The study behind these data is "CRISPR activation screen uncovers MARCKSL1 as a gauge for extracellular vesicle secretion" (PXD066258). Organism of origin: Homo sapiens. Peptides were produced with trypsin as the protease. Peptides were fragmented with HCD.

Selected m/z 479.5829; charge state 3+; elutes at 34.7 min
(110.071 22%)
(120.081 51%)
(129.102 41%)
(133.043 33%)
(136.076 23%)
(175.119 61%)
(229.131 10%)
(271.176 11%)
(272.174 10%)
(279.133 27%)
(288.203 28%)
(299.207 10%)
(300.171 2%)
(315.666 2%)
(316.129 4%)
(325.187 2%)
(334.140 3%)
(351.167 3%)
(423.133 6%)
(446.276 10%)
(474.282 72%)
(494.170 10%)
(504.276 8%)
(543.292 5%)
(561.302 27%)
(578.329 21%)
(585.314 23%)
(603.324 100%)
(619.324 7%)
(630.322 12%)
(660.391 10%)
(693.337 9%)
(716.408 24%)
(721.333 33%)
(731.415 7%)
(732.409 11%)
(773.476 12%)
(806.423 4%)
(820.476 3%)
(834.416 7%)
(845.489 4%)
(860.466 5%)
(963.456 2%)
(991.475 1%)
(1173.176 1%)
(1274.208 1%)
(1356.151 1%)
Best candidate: KVAFDC[Carbamidomethyl]LEWIR
Confidence in the match: 99%
Molecular formula: C66H101N17O17S
Error: -0.9 ppm
Matched intensity: 71%
Protein match: RecQ-like DNA helicase BLM (BLM, P54132)
Residues whose order the peaks leave open: K1-A3
Peaks accounted for:
| m/z | ion |
|---|---|
| 120.081 | immonium F |
| 133.043 | immonium C(cam) |
| 175.119 | y1 |
| 229.131 | y3-17^2+ |
| 271.176 | y2-17 |
| 272.174 | int(WI-28) |
| 288.203 | y2 |
| 299.207 | b3 |
| 300.171 | int(WI) |
| 316.129 | int(EW) |
| 334.140 | int(AFD) |
| 423.133 | int(FDC[Carbamidomethyl]) |
| 446.276 | b4 |
| 474.282 | y3 |
| 494.170 | int(AFDC[Carbamidomethyl]) |
| 543.292 | b5-18 |
| 561.302 | b5 |
| 585.314 | y4-18 |
| 603.324 | y4 |
| 693.337 | a6 |
| 716.408 | y5 |
| 721.333 | b6 |
| 806.423 | a7 |
| 834.416 | b7 |
| 963.456 | b8 |
| 991.475 | y7 |